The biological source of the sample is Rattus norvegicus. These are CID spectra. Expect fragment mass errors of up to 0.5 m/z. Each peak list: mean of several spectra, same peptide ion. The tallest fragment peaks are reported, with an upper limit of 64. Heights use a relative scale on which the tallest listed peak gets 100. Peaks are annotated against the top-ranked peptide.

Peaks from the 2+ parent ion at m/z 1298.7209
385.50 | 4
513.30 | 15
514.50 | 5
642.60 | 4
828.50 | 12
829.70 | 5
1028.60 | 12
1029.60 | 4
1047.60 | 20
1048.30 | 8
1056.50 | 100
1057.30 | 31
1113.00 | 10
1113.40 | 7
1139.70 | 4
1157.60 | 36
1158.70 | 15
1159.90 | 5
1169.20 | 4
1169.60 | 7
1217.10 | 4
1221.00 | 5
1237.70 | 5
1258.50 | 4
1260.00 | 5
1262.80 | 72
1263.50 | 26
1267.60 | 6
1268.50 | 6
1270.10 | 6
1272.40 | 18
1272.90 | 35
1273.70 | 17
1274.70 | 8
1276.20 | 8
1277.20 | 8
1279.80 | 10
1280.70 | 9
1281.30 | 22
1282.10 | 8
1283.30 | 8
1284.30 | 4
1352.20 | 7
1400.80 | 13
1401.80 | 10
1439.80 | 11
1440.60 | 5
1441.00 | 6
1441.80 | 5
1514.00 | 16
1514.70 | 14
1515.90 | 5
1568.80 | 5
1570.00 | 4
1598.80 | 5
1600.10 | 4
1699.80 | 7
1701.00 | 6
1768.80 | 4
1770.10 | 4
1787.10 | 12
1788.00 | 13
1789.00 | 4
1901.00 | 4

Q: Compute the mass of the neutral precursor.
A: With 1.00728 as the proton mass, (m/z − 1.00728) × 2 = 2595.427 Da.

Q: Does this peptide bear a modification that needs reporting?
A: Nope.

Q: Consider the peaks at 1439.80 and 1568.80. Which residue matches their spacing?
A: The peaks are 129.00 apart, matching glutamate (E) with residue mass 129.04.

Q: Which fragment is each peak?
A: {"385.50": "y3 +PLR", "513.30": "y4 +K", "642.60": "y5 +E", "828.50": "y6 +W", "1028.60": "y8 +TV", "1157.60": "y9 +E", "1272.90": "y10 +D", "1400.80": "y11 +K", "1514.00": "y12 +L", "1699.80": "y14 +SV", "1787.10": "y15 +S", "1056.50": "y18^2 +PNL", "1113.00": "y19^2 +I", "1169.20": "y20^2 +L", "1439.80": "b14", "1568.80": "b15 +E", "1139.70": "y9-H2O", "1770.10": "y15-NH3", "1029.60": "y8 isotope", "1158.70": "y9 isotope", "1401.80": "y11 isotope", "1570.00": "b15 isotope", "1701.00": "y14 isotope", "1788.00": "y15 isotope"}

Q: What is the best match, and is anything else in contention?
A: GTTLIPNLSSVLKDETVWEKPLR - very high, 99%

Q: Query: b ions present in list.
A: b14 and b15.

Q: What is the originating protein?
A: Cytochrome P450 2D26 (Cyp2d26, P10634), residues 395 to 417 (other genes whose proteins hold it: 1).